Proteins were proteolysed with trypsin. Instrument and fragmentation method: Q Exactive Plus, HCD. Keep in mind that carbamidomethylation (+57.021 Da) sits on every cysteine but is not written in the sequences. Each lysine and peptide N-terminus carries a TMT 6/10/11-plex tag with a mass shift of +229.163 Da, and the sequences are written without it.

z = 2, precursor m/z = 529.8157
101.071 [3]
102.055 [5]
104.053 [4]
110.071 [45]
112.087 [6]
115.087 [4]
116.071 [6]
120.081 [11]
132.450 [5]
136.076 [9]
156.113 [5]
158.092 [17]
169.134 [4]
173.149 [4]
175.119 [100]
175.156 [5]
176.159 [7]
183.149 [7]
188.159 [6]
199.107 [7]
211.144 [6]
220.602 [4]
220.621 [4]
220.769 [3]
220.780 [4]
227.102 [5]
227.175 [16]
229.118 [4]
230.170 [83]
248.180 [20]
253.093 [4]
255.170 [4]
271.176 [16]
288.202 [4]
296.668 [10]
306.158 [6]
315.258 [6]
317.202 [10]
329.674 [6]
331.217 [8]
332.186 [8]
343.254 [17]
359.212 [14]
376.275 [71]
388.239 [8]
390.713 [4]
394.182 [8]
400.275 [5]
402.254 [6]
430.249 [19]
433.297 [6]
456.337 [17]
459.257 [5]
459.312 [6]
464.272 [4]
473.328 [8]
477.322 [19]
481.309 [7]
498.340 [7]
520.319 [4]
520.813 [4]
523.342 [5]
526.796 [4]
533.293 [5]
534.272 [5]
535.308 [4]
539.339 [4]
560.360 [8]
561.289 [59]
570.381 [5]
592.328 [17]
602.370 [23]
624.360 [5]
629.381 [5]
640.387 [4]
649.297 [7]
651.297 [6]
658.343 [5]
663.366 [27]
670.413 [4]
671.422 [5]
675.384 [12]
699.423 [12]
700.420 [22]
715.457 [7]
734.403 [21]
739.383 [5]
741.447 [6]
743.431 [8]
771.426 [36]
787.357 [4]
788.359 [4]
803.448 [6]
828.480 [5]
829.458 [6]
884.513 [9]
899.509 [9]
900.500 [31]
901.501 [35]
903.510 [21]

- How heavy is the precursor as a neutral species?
  Neutral mass = 2 × (m/z − 1.00728) = 1057.617 Da.

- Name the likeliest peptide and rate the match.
  * EAMPLLR (0.99)

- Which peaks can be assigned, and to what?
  [(175.119, "y1"), (288.202, "y2"), (498.340, "y4"), (629.381, "y5"), (700.420, "y6"), (359.212, "b1"), (430.249, "b2"), (561.289, "b3"), (658.343, "b4"), (771.426, "b5"), (884.513, "b6"), (158.092, "y1-NH3"), (271.176, "y2-NH3"), (481.309, "y4-NH3"), (331.217, "a1"), (402.254, "a2"), (533.293, "a3"), (743.431, "a5"), (520.813, "precursor-H2O 2+"), (102.055, "immonium E"), (104.053, "immonium M"), (112.087, "immonium R-NH3"), (230.170, "tag ion")]

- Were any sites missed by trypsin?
  Missed cleavages: none.

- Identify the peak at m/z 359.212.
  Peak at m/z 359.212, assigned b1: the first residue (E), charge 1+.

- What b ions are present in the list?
  b1, b2, b3, b4, b5 and b6.

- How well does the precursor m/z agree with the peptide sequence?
  Using the theoretical m/z of 529.8151, one obtains an error of +1.1 ppm.